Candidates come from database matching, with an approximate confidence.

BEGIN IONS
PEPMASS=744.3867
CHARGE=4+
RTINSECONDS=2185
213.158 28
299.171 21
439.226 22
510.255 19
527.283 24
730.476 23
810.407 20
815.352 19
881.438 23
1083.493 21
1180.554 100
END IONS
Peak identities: y11 1180.554, b2 213.158, b5 527.283, y8 881.438, y3 439.226, y10 1083.493, internal NAL 299.171, y7 810.407, b5-NH3 510.255
Best hit: VLENALVPPM(+15.99)GESTVKLPSDAGSNITYR
Conf.: fairly confident
Formula: C129H212N34O44S | Theoretical neutral mass: 2973.5117 Da | Intensity explained: 87% | Bond coverage: 7 of 27 | Order taken from the database: V1-L2, E3-A5, L6-L17, S19-D20, G22-I25, T26-R28

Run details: Cleaved with trypsin. The instrument used was Q Exactive.